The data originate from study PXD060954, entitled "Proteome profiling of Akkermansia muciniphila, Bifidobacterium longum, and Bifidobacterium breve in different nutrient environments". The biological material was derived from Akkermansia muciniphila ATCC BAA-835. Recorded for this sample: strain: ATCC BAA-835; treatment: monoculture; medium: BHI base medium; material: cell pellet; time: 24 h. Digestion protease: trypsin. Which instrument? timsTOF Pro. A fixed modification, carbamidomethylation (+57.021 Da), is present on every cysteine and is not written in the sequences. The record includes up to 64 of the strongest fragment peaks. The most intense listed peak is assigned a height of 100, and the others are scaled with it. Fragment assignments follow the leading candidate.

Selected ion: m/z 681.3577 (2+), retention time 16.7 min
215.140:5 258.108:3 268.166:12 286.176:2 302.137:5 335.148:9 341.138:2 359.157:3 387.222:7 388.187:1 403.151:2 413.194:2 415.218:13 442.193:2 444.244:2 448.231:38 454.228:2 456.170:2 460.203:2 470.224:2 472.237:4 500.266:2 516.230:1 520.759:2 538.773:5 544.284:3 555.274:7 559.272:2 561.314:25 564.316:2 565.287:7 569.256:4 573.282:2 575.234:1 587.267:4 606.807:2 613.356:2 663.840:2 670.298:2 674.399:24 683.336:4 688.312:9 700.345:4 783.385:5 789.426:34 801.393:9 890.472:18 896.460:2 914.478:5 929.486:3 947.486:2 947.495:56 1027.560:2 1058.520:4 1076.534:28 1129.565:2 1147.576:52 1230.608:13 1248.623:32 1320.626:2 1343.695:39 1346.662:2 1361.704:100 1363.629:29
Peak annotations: 335.148 -> y2, 448.231 -> y3, 561.314 -> y4, 674.399 -> y5, 789.426 -> y6, 890.472 -> y7, 947.495 -> y8, 1076.534 -> y9, 538.773 -> y9^2, 1147.576 -> y10, 1248.623 -> y11, 215.140 -> b2, 286.176 -> b3, 415.218 -> b4, 472.237 -> b5, 573.282 -> b6, 688.312 -> b7, 801.393 -> b8, 914.478 -> b9, 1027.560 -> b10, 544.284 -> y4-NH3, 929.486 -> y8-H2O, 1058.520 -> y9-H2O, 1129.565 -> y10-H2O, 565.287 -> y10-H2O^2, 1230.608 -> y11-H2O, 268.166 -> b3-H2O, 454.228 -> b5-H2O, 555.274 -> b6-H2O, 670.298 -> b7-H2O, 783.385 -> b8-H2O, 896.460 -> b9-H2O, 387.222 -> a4, 444.244 -> a5, 1361.704 -> p, 258.108 -> internal-AEG, 359.157 -> internal-TAEG
What it could be: {"ITAEGTDLIICR": 0.99}
Calculated mass: 1360.7021 Da | Precursor mass error: -0.9 ppm | Share of listed intensity explained: 81% | Cleavages seen: 10 of 11 | Protein: Aminomethyltransferase (gcvT, B2UNH2) | Residues: 177-188 | Protein's organism: Akkermansia muciniphila | Measured neutral mass: 1360.701 Da | Order taken from the database: C11-R12